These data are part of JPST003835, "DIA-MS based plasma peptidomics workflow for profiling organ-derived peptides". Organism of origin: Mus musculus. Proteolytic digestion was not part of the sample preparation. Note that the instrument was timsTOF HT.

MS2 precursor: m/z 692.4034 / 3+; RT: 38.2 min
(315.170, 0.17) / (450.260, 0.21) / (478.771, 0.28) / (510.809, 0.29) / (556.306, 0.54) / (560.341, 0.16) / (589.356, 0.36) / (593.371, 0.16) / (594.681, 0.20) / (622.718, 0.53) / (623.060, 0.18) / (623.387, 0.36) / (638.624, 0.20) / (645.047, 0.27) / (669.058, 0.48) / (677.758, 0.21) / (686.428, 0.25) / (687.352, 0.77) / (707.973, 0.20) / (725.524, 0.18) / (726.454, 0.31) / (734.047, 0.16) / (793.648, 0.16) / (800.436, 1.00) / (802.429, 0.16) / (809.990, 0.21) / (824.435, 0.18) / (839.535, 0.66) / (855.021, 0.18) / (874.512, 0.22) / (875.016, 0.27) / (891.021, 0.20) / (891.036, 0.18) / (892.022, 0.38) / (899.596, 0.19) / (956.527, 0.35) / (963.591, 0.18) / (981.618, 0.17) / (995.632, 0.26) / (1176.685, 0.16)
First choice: AAGKEVMIVGVGEKIKGILY (0.99)
Elemental formula: C95H163N23O26S | Theoretical neutral mass: 2074.1860 Da | Precursor error: +1.1 ppm | Matched intensity: 49% | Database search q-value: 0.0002 | Source protein: ATP synthase F(1) complex subunit gamma, mitochondrial (Atp5f1c, Q91VR2) | Location: 123-142 | Measured neutral mass: 2074.188 Da
Fragment assignments:
m/z 315.17: internal GKE
m/z 450.26: b9^2+
m/z 478.77: b10^2+
m/z 510.81: y9^2+
m/z 556.31: b6
m/z 560.34: y10^2+
m/z 593.37: y5
m/z 645.05: y18^3+
m/z 686.43: y13-17^2+
m/z 687.35: b7
m/z 800.44: b8
m/z 809.99: y15^2+
m/z 874.51: y16^2+
m/z 875.02: y16^2+ isotope
m/z 891.02: b18^2+
m/z 956.53: b10
m/z 963.59: y8
m/z 1176.69: y11